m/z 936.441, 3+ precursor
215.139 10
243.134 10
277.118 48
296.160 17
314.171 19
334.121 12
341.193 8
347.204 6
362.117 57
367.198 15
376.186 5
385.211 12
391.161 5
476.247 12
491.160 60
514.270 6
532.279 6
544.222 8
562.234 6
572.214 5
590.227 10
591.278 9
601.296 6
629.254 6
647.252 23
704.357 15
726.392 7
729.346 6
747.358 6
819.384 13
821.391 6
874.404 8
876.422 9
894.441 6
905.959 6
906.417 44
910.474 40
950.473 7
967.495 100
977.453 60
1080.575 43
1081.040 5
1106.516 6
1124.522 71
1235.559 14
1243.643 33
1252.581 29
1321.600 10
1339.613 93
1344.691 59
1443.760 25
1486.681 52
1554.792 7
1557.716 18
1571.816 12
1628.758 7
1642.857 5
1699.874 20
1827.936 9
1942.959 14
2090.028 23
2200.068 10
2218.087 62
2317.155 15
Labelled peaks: 341.193 -> y3 +GHK | 726.392 -> y7 | 910.474 -> y9 +PS | 967.495 -> y10 +G | 1080.575 -> y11 +L | 1243.643 -> y12 +Y | 1344.691 -> y13 +T | 1443.760 -> y14 +V | 1571.816 -> y15 +Q | 1642.857 -> y16 +A | 1699.874 -> y17 +G | 1827.936 -> y18 +Q | 1942.959 -> y19 +D | 2090.028 -> y20 +F | 1081.040 -> y21++ +A | 2218.087 -> y22 +G | 2317.155 -> y23 +V | 362.117 -> b3 +C(+39.99)AF | 491.160 -> b4 +E | 590.227 -> b5 +V | 647.252 -> b6 +G | 950.473 -> y10-NH3 | 532.279 -> y11-NH3++ | 1554.792 -> y15-NH3 | 905.959 -> y18-NH3++ | 2200.068 -> y22-H2O | 572.214 -> b5-H2O | 334.121 -> a3 | 562.234 -> a5 | 277.118 -> FE internal | 376.186 -> FEV internal | 391.161 -> FDQ internal
Matches:
  C(+39.99)AFEVGAFDQGAQVTYLGPSGSQIGHK	more likely than not, 70%

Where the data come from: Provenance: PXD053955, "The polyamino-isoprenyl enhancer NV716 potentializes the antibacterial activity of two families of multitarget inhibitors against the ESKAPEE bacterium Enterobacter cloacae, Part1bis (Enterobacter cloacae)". This one is from Enterobacter cloacae. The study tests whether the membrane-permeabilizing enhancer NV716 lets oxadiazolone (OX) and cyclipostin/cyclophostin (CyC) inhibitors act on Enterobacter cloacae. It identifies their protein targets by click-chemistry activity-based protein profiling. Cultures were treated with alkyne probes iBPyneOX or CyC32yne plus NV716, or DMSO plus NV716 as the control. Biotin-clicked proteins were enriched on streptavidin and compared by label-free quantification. Sample conditions: strain: ATCC 23355; material: cell lysate; extract: streptavidin enrichment of click-labelled proteins. Digest: trypsin. These spectra were measured on Q Exactive Plus. The software merged each recognised isotope cluster into one peak at charge 1.